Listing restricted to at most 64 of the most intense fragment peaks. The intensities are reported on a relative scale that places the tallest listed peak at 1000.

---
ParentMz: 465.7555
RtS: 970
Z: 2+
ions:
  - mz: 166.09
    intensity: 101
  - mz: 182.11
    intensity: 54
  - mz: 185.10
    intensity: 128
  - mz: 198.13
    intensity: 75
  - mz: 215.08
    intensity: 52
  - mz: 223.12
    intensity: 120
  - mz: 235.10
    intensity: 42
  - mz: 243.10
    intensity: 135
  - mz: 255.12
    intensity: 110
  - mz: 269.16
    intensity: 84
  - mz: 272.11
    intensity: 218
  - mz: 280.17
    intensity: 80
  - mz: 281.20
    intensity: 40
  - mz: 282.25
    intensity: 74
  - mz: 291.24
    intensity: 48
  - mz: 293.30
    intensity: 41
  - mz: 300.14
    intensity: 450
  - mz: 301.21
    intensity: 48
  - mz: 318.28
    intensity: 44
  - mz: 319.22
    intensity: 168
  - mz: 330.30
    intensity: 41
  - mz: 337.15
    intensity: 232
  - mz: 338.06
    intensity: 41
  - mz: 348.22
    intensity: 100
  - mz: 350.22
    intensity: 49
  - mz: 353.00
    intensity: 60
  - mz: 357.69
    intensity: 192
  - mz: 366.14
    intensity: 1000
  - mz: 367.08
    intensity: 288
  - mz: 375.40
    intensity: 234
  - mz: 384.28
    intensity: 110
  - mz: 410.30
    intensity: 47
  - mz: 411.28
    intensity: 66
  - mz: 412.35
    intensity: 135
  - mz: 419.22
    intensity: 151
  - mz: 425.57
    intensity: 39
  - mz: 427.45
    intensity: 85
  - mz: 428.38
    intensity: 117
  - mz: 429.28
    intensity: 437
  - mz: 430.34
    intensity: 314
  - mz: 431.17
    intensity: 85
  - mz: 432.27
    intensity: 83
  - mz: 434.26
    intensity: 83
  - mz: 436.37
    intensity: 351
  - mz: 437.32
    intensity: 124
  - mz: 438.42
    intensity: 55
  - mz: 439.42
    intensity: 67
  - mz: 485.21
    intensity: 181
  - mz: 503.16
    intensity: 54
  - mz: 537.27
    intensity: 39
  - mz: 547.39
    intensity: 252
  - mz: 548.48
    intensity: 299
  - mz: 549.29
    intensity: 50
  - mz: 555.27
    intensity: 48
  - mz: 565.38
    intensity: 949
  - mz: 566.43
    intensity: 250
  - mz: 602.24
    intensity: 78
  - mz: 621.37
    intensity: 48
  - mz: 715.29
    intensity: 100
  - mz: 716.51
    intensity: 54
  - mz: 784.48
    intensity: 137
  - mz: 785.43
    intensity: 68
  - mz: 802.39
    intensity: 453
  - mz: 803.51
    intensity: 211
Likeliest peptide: KSIVHPSY
Confidence in the match: 0.99
Competing matches: n/a
Mods: none
Monoisotopic mass: 929.4971 Da
Mass error: -0.7 ppm
Protein's organism: Bos taurus
Specificity: one end was not made by the enzyme
Residues whose order the peaks leave open: none
Peak assignments:
mz,ion
182.11,y1+
198.13,b2-H2O+
269.16,y2+
348.22,y3-H2O+
366.14,y3+
367.08,y3+ 13C
375.40,b7++
410.30,b4-H2O+
411.28,b4-NH3+
428.38,b4+
485.21,y4-H2O+
503.16,y4+
547.39,b5-H2O+
565.38,b5+
566.43,b5+ 13C
602.24,y5+
715.29,y6+
784.48,y7-H2O+
785.43,y7-H2O+ 13C
802.39,y7+
803.51,y7+ 13C

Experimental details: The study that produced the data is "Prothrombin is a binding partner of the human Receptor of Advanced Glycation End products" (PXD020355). Species sampled: Homo sapiens. Experimental condition: material: plasma; extract: pull-down eluate, SDS-PAGE gel band, trypsin and chymotrypsin in-gel digest; fraction: gel spot 35. Protein digestion was performed with chymotrypsin. Setup: LTQ Orbitrap, CID. Fragment tolerance: 0.5 m/z.